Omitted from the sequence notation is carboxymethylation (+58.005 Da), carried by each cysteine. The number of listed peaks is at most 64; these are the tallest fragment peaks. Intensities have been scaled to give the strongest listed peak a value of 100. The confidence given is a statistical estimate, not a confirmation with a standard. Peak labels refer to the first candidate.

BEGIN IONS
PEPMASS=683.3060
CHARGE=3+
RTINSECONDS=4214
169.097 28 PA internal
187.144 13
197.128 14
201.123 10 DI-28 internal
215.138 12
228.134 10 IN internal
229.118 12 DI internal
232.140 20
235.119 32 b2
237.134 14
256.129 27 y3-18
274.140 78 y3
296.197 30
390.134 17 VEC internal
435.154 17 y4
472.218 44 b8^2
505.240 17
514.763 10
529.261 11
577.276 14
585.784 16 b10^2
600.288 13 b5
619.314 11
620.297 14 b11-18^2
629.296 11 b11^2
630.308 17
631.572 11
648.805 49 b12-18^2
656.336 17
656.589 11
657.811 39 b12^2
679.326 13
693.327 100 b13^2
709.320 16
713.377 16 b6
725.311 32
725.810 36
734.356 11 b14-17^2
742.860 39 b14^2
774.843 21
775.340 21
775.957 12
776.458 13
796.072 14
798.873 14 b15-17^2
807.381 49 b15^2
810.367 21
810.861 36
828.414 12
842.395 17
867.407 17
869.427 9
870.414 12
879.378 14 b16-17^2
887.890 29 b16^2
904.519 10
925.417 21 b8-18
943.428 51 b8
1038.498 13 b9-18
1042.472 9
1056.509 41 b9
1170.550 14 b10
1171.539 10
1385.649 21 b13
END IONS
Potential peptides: {"HPHDIIDDINSGAVECPAS": "99%"}
Monoisotopic mass: 2046.8953 Da; Mass error: +0.4 ppm; Intensity explained: 60%; Bonds covered: 12 of 18; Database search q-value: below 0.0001; Observed mass: 2046.896 Da; Residues whose order the peaks leave open: H1-P2, H3-I5, P17-S19

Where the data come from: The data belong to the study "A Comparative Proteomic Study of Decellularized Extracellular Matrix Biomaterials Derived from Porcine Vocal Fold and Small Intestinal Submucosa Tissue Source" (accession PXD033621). The sample was taken from Sus scrofa. The study compares the proteomes of decellularized extracellular matrix (dECM) biomaterials from two porcine tissue sources. Native vocal fold tissue, vocal fold dECM, and a commercial small intestinal submucosa dECM were each analysed in six runs. Conditions of this sample: material: vocal fold; treatment: native (not decellularized). The peptides result from digestion with trypsin. Spectra were acquired on Orbitrap Fusion.